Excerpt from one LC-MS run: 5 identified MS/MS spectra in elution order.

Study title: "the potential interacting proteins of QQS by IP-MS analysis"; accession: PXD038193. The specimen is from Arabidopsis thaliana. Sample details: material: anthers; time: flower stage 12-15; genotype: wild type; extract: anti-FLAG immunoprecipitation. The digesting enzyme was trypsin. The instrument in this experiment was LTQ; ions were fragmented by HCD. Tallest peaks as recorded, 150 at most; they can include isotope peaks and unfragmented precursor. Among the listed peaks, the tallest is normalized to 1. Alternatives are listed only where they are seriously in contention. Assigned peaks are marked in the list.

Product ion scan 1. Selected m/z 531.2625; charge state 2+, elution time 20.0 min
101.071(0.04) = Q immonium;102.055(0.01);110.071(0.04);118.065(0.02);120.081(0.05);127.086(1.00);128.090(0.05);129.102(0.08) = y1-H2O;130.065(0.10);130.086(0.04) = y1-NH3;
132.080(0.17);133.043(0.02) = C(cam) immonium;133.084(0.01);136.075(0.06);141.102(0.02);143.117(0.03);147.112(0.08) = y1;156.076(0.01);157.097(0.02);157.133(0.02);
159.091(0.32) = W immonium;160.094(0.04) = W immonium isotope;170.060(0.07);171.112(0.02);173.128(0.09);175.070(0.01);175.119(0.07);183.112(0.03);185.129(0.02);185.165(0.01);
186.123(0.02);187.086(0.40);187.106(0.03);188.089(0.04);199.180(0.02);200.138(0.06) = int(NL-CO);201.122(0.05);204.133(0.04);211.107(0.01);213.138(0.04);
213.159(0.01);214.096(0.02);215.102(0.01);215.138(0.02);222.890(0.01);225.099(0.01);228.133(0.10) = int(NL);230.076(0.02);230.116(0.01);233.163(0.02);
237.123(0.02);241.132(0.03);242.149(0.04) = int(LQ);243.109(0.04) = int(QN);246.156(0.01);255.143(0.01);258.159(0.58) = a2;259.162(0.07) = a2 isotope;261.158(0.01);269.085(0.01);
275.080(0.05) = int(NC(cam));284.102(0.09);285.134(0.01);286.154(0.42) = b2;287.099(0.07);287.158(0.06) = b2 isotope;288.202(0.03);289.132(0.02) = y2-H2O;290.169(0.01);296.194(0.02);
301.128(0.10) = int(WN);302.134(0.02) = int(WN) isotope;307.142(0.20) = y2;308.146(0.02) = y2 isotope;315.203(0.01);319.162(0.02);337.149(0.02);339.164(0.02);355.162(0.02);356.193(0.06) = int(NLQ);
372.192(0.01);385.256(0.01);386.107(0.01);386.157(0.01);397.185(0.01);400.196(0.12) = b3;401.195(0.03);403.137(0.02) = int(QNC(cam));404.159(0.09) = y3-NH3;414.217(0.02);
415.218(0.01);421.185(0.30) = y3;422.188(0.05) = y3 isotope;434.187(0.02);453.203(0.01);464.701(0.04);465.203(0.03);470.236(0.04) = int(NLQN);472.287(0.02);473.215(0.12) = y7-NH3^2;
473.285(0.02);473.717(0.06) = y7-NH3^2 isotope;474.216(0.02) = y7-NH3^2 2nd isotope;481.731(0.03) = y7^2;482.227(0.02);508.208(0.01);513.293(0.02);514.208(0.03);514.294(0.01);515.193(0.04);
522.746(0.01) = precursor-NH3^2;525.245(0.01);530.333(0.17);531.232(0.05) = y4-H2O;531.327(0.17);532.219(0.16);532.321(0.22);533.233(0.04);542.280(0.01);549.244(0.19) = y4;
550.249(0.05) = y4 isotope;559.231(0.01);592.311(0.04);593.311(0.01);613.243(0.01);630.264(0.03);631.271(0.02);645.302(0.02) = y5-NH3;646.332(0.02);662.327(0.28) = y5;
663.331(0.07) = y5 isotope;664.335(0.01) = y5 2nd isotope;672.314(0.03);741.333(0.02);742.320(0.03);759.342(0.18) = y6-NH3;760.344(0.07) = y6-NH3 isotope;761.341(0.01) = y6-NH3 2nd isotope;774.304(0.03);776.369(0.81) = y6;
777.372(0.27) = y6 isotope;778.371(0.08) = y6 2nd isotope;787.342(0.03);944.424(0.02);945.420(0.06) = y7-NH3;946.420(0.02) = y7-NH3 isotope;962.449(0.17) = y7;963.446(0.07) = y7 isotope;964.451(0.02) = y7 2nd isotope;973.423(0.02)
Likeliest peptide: VWNLQNC(cam)K
Certainty: 0.99
Formula: C46H72N14O13S; Error: -1.8 ppm; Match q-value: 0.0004; Neutral mass: 1060.510 Da; Order taken from the database: none

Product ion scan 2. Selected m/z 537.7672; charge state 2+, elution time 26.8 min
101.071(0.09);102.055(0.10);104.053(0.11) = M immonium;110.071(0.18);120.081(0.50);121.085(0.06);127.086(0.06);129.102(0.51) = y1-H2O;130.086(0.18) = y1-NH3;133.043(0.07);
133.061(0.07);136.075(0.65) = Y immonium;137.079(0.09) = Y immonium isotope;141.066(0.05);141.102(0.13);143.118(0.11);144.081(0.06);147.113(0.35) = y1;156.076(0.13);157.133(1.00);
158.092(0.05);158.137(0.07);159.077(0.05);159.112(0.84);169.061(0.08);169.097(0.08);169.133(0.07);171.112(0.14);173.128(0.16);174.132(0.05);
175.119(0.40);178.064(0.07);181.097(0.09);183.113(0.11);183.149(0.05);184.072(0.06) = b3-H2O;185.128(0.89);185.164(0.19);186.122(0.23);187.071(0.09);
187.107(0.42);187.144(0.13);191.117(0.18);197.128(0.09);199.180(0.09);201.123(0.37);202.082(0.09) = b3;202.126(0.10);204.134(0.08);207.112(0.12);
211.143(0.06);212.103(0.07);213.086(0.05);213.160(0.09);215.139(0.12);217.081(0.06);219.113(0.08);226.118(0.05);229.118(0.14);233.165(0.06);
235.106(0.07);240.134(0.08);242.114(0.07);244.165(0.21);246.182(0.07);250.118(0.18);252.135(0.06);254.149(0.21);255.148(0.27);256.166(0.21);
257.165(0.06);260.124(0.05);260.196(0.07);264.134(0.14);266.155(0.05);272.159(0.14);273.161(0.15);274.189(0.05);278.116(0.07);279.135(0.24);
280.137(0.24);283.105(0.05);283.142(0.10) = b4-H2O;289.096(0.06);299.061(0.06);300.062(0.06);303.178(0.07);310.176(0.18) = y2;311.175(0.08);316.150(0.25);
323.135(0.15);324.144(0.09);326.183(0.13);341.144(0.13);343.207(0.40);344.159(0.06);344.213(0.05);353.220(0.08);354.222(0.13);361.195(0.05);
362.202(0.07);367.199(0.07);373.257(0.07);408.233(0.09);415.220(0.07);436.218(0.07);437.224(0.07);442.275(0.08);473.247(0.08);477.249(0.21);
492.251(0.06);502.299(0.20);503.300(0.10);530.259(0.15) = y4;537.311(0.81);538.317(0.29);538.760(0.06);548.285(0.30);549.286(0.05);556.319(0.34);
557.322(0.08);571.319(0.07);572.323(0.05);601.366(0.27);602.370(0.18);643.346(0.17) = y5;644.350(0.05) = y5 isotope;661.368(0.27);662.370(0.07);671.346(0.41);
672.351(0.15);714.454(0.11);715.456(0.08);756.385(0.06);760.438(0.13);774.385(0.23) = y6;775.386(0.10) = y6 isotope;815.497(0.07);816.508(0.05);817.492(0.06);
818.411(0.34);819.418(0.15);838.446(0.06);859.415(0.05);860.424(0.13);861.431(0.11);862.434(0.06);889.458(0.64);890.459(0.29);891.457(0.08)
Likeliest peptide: GGSVMLGYYK
Certainty: 0.90
Formula: C49H75N11O14S; Error: -1.6 ppm; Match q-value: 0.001; Neutral mass: 1073.520 Da; Order taken from the database: G1-S3, G7-Y8
Another precursor seems to contribute: EGATLVEVVR, 2+, precursor 536.80. Ions: 175.119 = y1, 187.071 = b2, 274.189 = y2, 373.257 = y3, 502.299 = y4, 601.366 = y5, 714.454 = y6, 815.497 = y7

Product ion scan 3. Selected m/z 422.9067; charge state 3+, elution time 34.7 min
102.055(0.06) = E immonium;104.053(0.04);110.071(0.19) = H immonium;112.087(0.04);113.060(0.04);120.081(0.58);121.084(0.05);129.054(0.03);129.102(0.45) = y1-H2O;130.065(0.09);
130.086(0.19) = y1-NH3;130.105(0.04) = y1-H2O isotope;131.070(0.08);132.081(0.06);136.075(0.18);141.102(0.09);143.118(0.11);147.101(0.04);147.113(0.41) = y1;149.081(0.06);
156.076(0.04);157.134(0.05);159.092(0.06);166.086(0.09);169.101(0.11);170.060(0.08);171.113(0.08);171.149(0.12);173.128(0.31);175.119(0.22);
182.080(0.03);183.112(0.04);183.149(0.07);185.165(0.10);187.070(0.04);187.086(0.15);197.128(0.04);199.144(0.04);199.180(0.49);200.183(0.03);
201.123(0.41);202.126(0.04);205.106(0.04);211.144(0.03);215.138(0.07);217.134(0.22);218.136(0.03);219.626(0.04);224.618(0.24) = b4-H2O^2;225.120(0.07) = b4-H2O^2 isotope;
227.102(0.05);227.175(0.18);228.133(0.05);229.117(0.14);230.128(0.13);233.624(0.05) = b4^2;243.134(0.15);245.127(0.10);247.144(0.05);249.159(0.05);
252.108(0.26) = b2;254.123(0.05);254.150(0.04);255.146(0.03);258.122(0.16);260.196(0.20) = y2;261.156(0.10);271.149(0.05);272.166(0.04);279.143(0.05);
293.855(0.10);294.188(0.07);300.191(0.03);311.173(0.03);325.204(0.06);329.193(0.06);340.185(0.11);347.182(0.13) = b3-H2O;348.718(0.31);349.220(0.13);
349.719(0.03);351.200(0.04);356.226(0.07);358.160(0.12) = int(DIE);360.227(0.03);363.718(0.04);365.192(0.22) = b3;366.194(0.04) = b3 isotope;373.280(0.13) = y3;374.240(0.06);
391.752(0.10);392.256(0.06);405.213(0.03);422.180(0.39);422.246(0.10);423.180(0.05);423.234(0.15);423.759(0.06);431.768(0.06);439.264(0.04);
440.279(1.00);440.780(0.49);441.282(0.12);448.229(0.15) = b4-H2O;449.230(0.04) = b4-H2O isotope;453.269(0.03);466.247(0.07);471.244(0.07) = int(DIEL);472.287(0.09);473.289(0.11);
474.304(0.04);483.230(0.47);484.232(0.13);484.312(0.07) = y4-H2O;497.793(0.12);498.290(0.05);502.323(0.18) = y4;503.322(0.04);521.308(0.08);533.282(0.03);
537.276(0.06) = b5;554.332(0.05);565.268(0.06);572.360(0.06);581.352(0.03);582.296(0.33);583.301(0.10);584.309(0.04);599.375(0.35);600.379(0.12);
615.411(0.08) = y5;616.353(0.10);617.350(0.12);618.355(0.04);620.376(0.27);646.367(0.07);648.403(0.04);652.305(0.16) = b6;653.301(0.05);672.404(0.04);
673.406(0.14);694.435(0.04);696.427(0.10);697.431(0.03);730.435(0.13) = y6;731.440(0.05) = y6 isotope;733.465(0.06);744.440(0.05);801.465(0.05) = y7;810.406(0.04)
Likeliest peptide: HNITADIELIK
Certainty: 0.99
Formula: C56H95N15O18; Error: +0.3 ppm; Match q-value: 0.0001; Taxon: Arabidopsis thaliana; Neutral mass: 1265.698 Da; Order taken from the database: H1-N2

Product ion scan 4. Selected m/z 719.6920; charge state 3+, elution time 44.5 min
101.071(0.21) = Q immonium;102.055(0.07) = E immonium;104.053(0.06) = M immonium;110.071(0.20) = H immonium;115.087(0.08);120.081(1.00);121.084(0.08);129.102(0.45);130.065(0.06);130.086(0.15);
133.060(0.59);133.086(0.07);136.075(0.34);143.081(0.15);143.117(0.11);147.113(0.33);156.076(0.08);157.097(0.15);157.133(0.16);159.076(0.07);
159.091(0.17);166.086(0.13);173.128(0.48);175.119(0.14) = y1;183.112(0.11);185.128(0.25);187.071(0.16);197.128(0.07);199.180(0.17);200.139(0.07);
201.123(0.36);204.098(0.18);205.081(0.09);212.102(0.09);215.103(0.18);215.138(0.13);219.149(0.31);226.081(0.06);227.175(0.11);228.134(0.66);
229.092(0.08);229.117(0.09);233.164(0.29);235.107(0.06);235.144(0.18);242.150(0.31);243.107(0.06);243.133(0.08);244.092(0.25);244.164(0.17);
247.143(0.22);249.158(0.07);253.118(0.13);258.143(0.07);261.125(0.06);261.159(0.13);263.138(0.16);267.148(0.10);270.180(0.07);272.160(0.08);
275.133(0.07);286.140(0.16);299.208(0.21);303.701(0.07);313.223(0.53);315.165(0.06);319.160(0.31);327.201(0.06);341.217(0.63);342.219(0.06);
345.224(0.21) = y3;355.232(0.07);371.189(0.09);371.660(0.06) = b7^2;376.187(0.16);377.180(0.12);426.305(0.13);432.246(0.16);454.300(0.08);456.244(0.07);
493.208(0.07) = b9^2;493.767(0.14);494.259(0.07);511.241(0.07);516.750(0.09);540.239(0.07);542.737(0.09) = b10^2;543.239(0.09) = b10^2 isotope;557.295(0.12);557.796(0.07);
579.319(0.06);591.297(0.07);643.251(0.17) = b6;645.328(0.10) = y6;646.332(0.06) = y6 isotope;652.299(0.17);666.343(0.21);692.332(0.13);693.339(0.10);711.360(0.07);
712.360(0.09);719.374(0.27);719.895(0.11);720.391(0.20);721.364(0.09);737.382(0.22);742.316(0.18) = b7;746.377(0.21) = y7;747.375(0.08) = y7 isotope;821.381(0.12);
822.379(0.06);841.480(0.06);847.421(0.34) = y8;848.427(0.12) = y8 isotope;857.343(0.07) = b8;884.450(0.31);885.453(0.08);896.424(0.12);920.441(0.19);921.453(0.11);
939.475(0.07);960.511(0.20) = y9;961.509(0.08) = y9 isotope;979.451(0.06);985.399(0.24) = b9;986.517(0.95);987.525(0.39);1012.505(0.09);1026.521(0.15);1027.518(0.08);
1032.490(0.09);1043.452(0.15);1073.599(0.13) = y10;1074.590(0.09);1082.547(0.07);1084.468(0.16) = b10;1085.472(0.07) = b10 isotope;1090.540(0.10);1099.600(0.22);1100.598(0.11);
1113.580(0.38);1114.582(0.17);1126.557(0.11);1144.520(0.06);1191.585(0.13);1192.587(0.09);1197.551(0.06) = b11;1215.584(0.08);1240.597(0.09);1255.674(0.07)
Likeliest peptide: HSETGMVDQVLLTTNADGLR
Certainty: 0.90
Formula: C89H149N27O33S; Error: +0.5 ppm; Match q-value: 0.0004; Neutral mass: 2156.054 Da; Order taken from the database: H1-M6, N15-D17, G18-L19

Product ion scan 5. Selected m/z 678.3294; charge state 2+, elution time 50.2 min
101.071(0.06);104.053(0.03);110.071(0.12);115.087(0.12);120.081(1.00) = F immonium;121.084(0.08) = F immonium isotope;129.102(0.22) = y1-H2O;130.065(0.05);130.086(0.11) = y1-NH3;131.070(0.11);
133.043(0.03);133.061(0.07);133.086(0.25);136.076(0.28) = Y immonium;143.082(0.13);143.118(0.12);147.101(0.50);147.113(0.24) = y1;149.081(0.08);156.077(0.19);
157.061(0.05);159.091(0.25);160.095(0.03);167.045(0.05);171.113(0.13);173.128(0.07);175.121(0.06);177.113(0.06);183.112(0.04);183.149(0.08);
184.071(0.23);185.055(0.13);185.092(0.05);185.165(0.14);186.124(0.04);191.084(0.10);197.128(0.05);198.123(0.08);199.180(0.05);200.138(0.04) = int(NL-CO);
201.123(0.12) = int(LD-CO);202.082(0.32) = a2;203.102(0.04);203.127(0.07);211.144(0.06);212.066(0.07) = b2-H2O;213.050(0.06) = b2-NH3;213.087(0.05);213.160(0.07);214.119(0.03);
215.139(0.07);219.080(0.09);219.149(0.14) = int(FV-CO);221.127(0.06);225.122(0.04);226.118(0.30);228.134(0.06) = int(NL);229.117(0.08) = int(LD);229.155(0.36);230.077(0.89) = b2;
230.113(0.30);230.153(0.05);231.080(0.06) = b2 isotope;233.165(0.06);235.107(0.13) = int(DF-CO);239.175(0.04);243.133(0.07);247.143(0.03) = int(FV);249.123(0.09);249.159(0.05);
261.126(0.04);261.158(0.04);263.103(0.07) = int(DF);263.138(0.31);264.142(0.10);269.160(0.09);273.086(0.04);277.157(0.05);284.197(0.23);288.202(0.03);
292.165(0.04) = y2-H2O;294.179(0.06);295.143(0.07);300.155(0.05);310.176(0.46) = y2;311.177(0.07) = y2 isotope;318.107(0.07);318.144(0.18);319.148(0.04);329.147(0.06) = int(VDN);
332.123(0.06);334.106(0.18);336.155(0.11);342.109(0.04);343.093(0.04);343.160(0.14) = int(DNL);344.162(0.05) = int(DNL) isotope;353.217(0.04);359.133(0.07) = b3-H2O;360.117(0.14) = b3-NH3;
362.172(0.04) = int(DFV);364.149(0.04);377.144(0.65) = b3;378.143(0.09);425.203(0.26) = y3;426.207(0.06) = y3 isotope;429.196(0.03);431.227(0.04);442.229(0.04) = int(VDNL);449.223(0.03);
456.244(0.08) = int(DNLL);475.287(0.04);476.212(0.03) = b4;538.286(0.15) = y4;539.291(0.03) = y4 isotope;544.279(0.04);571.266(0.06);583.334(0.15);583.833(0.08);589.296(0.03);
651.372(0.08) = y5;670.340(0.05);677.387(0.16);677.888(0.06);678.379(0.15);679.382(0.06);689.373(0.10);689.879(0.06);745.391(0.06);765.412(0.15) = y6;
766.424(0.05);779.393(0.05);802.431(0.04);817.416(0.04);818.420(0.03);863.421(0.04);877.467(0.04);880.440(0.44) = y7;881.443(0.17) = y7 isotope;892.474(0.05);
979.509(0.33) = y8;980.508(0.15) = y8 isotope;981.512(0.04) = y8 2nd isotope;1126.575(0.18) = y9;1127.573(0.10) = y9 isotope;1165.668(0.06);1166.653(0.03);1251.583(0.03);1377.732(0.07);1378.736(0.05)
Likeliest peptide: NDFVDNLLDYK
Certainty: 0.99
Formula: C61H90N14O21; Error: +2.8 ppm; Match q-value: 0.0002; Neutral mass: 1354.644 Da; Order taken from the database: N1-D2